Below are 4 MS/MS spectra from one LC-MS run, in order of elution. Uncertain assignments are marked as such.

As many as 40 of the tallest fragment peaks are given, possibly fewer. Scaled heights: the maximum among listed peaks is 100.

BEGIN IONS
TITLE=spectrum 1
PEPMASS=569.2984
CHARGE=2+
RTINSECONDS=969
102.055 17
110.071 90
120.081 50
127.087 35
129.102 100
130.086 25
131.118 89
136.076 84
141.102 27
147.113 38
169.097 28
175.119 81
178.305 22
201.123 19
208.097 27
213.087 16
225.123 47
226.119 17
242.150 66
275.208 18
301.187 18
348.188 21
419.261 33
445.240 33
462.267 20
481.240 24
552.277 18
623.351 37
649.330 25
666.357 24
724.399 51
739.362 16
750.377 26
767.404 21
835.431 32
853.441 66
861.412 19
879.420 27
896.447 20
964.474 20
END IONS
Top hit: LQETGFGSK[+43.0058]K (prob. 35%) or [+43.0058]-LQETGFGSKK (prob. 35%) or another sequence or form (prob. 30%)
Positional isomers that this scan does not fully resolve.
Fragment matches (top candidate): 147.113 y1, 462.267 y4, 666.357 y6, 767.404 y7, 896.447 y8, 242.150 b2, 129.102 y1-H2O, 130.086 y1-NH3, 301.187 y2-NH3, 445.240 y4-NH3, 649.330 y6-NH3, 750.377 y7-NH3, 879.420 y8-NH3, 225.123 b2-NH3, 102.055 E immonium, 120.081 F immonium

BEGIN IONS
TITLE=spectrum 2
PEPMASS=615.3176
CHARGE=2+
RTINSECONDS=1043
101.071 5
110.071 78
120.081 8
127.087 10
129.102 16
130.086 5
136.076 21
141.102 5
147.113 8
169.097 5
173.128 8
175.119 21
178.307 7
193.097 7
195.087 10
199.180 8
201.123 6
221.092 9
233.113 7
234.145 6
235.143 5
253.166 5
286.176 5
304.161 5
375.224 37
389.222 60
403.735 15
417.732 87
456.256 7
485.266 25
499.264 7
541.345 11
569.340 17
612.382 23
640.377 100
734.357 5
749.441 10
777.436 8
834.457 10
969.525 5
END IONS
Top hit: IRDAIAHGYVD (prob. 99%)
Calculated mass: 1228.6200 Da
Precursor error: +0.5 ppm
Fragment matches: 233.113 y2, 456.256 b4, 569.340 b5, 640.377 b6, 777.436 b7, 389.222 b7^2, 834.457 b8, 417.732 b8^2, 499.264 b9^2, 253.166 b2-NH3, 541.345 a5, 612.382 a6, 749.441 a7, 193.097 int GY-CO, 195.087 int HG, 221.092 int GY, 110.071 H immonium, 136.076 Y immonium

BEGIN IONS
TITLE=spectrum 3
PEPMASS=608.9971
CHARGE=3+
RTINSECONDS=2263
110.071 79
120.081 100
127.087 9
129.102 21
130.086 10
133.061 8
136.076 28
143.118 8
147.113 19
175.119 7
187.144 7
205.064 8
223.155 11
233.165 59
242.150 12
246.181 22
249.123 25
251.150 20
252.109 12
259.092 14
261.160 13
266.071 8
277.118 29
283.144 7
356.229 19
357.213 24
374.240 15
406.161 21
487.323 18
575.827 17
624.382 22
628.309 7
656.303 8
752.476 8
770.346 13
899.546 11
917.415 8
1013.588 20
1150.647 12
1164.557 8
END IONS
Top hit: unknown

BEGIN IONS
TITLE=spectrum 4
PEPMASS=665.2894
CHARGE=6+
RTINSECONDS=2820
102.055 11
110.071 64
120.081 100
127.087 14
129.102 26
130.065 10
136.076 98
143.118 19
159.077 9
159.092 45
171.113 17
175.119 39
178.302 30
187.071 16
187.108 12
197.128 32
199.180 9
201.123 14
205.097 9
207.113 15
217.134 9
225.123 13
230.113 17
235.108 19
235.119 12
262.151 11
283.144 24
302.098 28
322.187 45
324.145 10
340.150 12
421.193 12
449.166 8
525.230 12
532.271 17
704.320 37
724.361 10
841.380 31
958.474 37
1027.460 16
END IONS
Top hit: VAYFGEDIGM[+15.9949]N[+0.9840]SHHVHWHMDFPFWWHGDEIDR isolated at M+2 (prob. 50%) or VAYFGEDIGMNSHHVHWHM[+15.9949]DFPFWWHGDEIDR isolated at M+3 (prob. 5%) or another sequence or form (prob. 45%)
Fragment matches (top candidate): 175.119 y1, 532.271 y4, 704.320 y6, 841.380 y7, 421.193 y7^2, 1027.460 y8, 171.113 b2, 143.118 a2, 159.077 int GE-CO, 187.071 int GE, 205.097 int FG, 207.113 int AY-CO, 235.108 int AY, 302.098 int GED, 324.145 int HW, 449.166 int FGED, 102.055 E immonium, 110.071 H immonium, 120.081 F immonium, 136.076 Y immonium, 159.092 W immonium

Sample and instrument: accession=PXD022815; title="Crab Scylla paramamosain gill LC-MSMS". Organism(s): Scylla paramamosain. Label-free proteomics of mud crab gills to study responses to low (5 ppt) and high (33 ppt) salinity compared with 25 ppt control, after 6 hours and 10 days of exposure. Three individuals per group were sampled. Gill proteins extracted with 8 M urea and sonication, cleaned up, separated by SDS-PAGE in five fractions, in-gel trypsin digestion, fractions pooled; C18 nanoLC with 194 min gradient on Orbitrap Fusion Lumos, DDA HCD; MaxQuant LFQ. The proteins had been digested by trypsin. The spectra come from Orbitrap Fusion Lumos, and fragmentation was by HCD.